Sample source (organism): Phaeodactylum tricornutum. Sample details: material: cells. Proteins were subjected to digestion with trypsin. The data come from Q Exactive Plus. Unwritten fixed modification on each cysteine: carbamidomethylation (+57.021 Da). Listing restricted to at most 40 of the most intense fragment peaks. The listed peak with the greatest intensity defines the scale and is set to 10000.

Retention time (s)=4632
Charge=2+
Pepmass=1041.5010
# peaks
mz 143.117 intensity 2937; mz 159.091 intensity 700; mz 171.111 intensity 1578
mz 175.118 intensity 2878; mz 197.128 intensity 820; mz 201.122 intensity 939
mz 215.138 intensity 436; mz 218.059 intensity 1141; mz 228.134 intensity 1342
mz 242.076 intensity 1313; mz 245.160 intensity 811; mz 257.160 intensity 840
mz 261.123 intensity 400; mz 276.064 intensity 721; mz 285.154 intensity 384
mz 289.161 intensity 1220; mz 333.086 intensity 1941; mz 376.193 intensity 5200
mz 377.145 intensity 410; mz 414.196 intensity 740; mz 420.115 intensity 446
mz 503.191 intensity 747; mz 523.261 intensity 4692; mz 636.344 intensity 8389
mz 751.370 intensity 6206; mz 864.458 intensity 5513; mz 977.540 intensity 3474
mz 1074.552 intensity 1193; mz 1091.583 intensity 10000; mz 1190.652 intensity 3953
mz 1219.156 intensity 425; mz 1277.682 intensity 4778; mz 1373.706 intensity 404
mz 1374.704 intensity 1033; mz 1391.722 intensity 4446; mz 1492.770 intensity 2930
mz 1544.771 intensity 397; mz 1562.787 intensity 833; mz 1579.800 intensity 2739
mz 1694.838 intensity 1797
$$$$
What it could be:
  GIGCDSTNSVNLLDLFSNR (confidence 0.99)
Explained intensity: 91%
Cleavages seen: 17 of 18
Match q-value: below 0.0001
Protein: Leucine-rich repeat-containing N-terminal plant-type domain-containing protein (PHATRDRAFT_45679, B7FYI1)
Annotated peaks: {"a2": 143.117, "b2": 171.111, "y1": 175.118, "internal GC": 218.059, "b3": 228.134, "internal CD": 276.064, "y2": 289.161, "internal GCD": 333.086, "y3": 376.193, "internal GCDS": 420.115, "b5": 503.191, "y4": 523.261, "y5": 636.344, "y6": 751.370, "y7": 864.458, "y8": 977.540, "y9-NH3": 1074.552, "y9": 1091.583, "y10": 1190.652, "y11": 1277.682, "y12-H2O": 1373.706, "y12-NH3": 1374.704, "y12": 1391.722, "y13": 1492.770, "y14-NH3": 1562.787, "y14": 1579.800, "y15": 1694.838}